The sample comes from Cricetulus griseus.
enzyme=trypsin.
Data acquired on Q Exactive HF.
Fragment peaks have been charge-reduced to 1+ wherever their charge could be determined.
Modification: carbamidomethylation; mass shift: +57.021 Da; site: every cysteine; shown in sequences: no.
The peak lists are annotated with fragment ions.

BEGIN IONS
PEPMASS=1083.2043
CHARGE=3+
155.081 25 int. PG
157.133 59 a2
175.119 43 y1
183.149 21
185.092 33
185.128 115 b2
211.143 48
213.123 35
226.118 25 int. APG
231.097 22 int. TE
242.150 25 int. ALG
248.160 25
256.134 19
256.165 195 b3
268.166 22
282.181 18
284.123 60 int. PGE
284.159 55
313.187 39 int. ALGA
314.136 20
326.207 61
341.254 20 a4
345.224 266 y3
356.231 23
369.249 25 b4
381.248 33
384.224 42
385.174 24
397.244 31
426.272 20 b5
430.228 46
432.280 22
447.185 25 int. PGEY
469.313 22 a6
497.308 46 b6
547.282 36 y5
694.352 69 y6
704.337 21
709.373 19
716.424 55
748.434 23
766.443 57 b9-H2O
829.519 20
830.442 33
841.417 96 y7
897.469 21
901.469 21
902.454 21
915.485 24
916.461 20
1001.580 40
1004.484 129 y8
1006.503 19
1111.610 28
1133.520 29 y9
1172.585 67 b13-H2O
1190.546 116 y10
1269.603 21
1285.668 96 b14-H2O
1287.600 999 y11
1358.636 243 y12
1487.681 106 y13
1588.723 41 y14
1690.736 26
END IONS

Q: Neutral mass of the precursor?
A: It is 3246.591 Da, since (m/z − 1.00728) × 3 gives that value.

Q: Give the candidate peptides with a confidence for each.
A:
#1 ALALGASTVMMGSLLAATTEAPGEYFFSDGIR (very high)

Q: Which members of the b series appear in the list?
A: b2, b3, b4, b5 and b6.

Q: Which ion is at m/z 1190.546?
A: Ion: y10. m/z: 1190.546. Corresponds to the last 10 residues (GEYFFSDGIR), charge 1+.

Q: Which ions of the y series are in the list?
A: y1, y3, y5, y6, y7, y8, y9, y10, y11, y12, y13 and y14.

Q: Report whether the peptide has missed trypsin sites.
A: None.